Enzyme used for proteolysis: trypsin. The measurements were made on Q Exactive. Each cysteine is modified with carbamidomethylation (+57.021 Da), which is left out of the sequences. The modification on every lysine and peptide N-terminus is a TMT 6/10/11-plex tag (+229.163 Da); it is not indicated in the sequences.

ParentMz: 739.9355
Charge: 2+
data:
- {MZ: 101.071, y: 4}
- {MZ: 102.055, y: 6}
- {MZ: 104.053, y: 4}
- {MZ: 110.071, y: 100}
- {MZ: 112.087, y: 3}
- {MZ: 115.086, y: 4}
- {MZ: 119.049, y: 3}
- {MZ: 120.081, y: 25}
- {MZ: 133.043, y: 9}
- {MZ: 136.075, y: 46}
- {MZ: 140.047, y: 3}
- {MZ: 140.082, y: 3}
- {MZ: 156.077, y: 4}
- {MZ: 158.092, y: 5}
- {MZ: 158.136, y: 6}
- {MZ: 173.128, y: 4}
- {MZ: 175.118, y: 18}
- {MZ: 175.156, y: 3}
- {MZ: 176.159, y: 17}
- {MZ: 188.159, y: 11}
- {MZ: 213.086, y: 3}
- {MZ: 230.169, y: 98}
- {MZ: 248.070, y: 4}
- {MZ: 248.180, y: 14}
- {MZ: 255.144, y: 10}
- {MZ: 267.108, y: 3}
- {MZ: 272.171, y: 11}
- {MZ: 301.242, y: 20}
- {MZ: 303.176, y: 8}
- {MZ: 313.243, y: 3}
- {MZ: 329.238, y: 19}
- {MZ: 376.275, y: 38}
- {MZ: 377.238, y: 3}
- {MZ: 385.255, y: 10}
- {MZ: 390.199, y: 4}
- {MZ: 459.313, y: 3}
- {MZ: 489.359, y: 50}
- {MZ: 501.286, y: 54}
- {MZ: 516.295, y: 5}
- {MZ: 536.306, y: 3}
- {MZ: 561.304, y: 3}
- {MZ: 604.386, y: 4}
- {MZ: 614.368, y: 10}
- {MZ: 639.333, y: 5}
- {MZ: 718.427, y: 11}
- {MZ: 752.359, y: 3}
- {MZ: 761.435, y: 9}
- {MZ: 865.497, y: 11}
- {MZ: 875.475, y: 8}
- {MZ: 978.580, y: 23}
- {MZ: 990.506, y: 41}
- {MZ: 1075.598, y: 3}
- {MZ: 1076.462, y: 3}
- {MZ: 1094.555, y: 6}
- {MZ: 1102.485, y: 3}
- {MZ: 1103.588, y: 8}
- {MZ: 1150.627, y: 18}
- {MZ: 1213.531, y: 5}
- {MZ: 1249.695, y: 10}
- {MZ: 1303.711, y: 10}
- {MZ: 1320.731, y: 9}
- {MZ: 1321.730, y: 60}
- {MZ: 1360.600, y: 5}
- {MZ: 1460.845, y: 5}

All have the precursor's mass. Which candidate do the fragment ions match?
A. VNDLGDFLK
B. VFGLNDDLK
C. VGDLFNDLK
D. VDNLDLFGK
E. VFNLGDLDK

Option: C; peptide: VGDLFNDLK.

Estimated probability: 99%
Identified fragments: Imm-F at 120.081; intact tag at 230.169; a1 at 301.242; b1 at 329.238; y1 at 376.275; y2 at 489.359; b3 at 501.286; y3 at 604.386; b4 at 614.368; y4 at 718.427; b5 at 761.435; y5 at 865.497; b6 at 875.475; y6 at 978.580; b7 at 990.506; y7-H2O at 1075.598; b8 at 1103.588; y8 at 1150.627